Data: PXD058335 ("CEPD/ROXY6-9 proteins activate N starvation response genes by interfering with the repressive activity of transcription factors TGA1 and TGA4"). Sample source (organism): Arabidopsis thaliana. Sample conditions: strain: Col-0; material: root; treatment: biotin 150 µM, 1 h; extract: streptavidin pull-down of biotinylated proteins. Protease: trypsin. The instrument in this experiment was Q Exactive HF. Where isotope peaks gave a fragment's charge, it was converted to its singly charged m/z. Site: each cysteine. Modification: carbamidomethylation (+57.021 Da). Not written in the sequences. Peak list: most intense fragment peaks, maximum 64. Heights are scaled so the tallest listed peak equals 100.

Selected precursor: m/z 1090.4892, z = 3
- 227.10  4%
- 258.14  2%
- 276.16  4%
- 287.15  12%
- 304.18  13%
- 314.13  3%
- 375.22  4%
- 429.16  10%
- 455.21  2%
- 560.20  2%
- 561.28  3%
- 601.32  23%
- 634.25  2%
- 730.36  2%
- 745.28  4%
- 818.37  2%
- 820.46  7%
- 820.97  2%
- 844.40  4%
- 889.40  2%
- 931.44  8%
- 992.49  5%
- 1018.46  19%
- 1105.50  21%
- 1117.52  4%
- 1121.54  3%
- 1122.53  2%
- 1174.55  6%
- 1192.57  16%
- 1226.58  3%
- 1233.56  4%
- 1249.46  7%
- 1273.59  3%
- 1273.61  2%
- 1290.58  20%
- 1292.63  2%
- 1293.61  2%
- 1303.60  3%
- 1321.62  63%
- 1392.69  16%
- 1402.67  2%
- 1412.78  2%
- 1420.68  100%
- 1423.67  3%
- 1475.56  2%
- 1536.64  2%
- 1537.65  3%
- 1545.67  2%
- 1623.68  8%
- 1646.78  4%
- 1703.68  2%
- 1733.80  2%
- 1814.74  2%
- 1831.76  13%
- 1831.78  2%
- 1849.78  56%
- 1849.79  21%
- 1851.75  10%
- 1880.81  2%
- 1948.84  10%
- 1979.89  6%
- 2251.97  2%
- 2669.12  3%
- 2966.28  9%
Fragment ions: 1420.68: b13, 1321.62: b12, 1849.78: y17, 601.32: y5, 1105.50: y10, 1290.58: y12, 1018.46: y9, 1392.69: a13, 1192.57: b11, 304.18: b2, 1831.76: y17-H2O, 287.15: b2-NH3, 1948.84: y18, 429.16: int(PESD), 2966.28: y28, 931.44: y8, 1623.68: y15, 1174.55: b11-H2O, 1979.89: b18, 992.49: b9, 1646.78: b15, 844.40: y7, 276.16: y2, 1233.56: y11, 375.22: y3, 227.10: int(PE), 1537.65: y14 isotope, 314.13: int(PES), 561.28: b10++, 2669.12: b25, 1303.60: b12-H2O, 1121.54: b10, 2251.97: b21, 730.36: y6, 1536.64: y14, 560.20: int(PESDM), 258.14: y2-H2O, 1402.67: b13-H2O, 1733.80: b16, 1293.61: a12, 455.21: int(EVPE)
Possible sequences:
1. FRPPPPQGDEAEVPESDMGQSSSNEPEVEK (prob. 99%)
Modified residues: none | Molecular formula: C137H209N37O54S | Error: -0.3 ppm | Share of listed intensity explained: 85% | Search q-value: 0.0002 | Source protein: Hsp70-Hsp90 organizing protein 1 (HOP1, Q9LNB6) | Protein positions: 190-219 | Species: Arabidopsis thaliana | Measured neutral mass: 3268.446 Da